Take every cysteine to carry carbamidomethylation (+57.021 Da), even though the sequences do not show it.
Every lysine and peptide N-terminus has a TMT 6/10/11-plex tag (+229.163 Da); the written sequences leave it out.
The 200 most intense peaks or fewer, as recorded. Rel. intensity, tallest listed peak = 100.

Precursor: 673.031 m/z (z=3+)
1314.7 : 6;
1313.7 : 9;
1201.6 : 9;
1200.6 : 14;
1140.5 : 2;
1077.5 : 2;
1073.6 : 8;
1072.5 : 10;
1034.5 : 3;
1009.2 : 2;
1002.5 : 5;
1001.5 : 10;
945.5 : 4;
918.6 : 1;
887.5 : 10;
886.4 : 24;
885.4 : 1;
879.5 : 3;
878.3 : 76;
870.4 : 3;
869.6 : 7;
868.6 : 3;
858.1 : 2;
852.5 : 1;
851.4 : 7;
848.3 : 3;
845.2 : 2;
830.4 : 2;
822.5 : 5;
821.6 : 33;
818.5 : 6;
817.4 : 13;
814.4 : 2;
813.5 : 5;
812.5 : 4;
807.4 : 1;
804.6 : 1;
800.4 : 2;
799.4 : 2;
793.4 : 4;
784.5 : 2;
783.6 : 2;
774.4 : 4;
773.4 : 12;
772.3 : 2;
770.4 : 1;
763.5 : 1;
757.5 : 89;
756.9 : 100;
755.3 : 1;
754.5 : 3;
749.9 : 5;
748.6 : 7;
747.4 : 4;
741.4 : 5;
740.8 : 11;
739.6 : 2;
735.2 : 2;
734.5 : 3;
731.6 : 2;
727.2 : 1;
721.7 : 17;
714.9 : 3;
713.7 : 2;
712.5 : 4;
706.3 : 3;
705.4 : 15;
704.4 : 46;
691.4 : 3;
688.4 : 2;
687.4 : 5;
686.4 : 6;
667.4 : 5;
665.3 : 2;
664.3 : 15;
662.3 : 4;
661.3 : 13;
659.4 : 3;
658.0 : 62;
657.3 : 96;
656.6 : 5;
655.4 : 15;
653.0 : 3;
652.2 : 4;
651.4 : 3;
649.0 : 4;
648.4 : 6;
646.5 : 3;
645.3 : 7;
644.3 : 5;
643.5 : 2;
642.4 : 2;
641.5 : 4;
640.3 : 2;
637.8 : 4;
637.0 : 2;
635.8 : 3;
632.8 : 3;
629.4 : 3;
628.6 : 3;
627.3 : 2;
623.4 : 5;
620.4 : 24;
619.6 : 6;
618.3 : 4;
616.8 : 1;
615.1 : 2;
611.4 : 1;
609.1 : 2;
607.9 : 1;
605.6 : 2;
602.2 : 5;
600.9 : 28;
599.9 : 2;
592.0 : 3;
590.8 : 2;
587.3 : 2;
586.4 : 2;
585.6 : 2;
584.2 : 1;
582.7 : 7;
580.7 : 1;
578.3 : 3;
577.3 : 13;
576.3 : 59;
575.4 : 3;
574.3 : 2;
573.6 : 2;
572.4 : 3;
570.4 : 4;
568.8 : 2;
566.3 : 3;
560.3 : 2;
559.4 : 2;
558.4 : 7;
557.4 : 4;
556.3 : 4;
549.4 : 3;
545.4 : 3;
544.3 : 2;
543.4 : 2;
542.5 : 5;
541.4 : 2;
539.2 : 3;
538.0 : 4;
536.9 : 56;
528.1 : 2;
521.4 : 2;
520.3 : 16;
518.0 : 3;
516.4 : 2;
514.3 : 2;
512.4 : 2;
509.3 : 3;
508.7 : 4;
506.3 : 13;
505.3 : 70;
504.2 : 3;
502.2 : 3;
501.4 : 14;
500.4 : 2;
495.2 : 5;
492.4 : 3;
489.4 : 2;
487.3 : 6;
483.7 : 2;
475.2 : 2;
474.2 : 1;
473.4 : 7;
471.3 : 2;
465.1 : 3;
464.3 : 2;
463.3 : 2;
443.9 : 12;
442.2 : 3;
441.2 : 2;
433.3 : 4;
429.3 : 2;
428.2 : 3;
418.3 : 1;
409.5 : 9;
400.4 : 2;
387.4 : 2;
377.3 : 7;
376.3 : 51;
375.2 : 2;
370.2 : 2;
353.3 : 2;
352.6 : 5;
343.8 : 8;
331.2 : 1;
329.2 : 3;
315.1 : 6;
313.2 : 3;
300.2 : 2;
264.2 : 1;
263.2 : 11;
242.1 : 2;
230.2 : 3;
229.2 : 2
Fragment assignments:
376.3: y1+ +K
505.3: y2+ +E
576.3: y3+ +A
704.4: y4+ +Q
817.4: y5+ +L
409.5: y5++
945.5: y6+ +Q
644.3: b4+
773.4: b5+ +E
886.4: b6+ +I
443.9: b6++
1001.5: b7+ +D
501.4: b7++
1072.5: b8+ +A
536.9: b8++
1200.6: b9+ +Q
600.9: b9++
1313.7: b10+ +L
657.3: b10++
721.7: b11++ +Q
756.9: b12++ +A
821.6: b13++ +E
686.4: y4-H2O+
377.3: y1+ isotope
506.3: y2+ isotope
577.3: y3+ isotope
705.4: y4+ isotope
774.4: b5+ isotope
818.5: y5+ isotope
887.5: b6+ isotope
1002.5: b7+ isotope
1073.6: b8+ isotope
1201.6: b9+ isotope
1314.7: b10+ isotope
Ranking: {"TSPEEIDAQLQAEK": "confident, 99%"}
Chemical formula: C81[13C]8H147N19[15N]2O31
Matched intensity: 50%
Backbone bonds with an ion: 10 of 13
Cleavage: one end was not made by the enzyme

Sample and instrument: Species: Rattus norvegicus. Recorded for this sample: strain: Han Wistar (RjHan:WI); time: 12 weeks on diet; diet: CDAA and CSAA animals mixed in one TMT plex. The protease here was trypsin. Acquisition details: instrument Orbitrap Fusion Lumos, fragmentation CID. Fragment m/z values are accurate only to about 0.5.